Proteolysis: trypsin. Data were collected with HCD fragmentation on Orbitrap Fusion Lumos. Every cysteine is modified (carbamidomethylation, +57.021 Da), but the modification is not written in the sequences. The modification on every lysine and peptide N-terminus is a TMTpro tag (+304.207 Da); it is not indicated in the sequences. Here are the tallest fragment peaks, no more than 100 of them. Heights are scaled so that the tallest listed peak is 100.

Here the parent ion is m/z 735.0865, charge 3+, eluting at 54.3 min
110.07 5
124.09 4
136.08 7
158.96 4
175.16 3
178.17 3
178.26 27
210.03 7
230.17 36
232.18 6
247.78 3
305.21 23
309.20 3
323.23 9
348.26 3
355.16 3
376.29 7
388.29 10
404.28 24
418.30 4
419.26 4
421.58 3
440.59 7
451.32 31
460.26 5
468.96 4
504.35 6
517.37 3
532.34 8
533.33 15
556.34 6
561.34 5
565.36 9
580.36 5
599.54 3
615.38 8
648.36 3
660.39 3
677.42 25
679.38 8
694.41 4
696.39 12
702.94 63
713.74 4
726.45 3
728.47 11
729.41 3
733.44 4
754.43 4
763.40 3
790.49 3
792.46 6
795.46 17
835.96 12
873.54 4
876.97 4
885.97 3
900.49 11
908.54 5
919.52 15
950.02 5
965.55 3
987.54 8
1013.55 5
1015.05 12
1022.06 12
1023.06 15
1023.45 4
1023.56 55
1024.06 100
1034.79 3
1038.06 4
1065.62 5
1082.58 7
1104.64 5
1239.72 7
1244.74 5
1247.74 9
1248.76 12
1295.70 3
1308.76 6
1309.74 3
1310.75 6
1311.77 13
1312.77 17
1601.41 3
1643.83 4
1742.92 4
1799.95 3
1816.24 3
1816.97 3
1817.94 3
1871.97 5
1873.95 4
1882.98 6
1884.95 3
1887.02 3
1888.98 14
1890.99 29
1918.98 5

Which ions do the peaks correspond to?
136.08: immonium Y | 305.21: whole tag | 355.16: internal-PQE | 376.29: a1 | 404.28: b1 | 451.32: y1 | 460.26: y5²⁺ | 533.33: b2 | 561.34: b7²⁺ | 565.36: y2 | 648.36: y8²⁺ | 694.41: y3 | 696.39: b3 | 729.41: p-NH3³⁺ | 754.43: y10²⁺ | 795.46: b4 | 835.96: y11²⁺ | 876.97: b12²⁺ | 900.49: y12²⁺ | 908.54: b5 | 919.52: y5 | 1082.58: y6 | 1104.64: b7-NH3 | 1295.70: y8 | 1799.95: y12

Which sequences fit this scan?
#1 VEYVIGRYPQENK, 99%

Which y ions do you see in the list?
y1, y2, y3, y5, y6, y8, y10, y11 and y12.

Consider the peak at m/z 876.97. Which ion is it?
Ion: b12²⁺. m/z: 876.97. Corresponds to the first 12 residues (VEYVIGRYPQEN), charge 2+.